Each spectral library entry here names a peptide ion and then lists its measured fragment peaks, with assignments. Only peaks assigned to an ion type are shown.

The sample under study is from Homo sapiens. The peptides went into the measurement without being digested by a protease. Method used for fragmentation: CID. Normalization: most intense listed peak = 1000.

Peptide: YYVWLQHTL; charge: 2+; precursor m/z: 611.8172
m=990.483 h=131 b7
m=896.496 h=1000 y7
m=878.488 h=87 y7-H2O
m=853.421 h=157 b6
m=797.428 h=920 y6
m=779.417 h=82 y6-H2O
m=725.365 h=218 b5
m=697.370 h=59 a5
m=546.269 h=109 b8++
m=498.266 h=169 y4
m=481.236 h=106 y4-NH3
m=480.255 h=122 y4-H2O
m=448.750 h=30 y7++
m=426.201 h=288 b3
m=379.207 h=28 internal LQH
m=370.208 h=191 y3
m=352.197 h=141 y3-H2O
m=327.133 h=613 b2
m=299.138 h=680 a2
Confidence in the match: confident

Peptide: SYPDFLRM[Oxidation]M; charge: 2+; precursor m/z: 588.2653
m=925.425 h=215 y7
m=879.435 h=25 b7
m=723.333 h=17 b6
m=713.343 h=28 y5
m=705.320 h=15 b6-H2O
m=566.278 h=20 y4
m=513.739 h=18 b8++
m=463.216 h=1000 y7++
m=453.193 h=39 y3
m=297.092 h=16 y2
m=251.102 h=28 b2
m=223.107 h=66 a2
Confidence in the match: probable
Lower-ranked matches: SYPDFLRMM[Oxidation] [unlikely]

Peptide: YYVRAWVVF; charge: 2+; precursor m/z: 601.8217
m=1037.554 h=596 b8
m=938.488 h=826 b7
m=876.504 h=90 y7
m=839.416 h=197 b6
m=519.280 h=1000 b8++
m=510.760 h=60 b8-NH3++
m=469.749 h=74 b7++
m=327.134 h=62 b2
m=265.154 h=313 y2
Confidence in the match: confident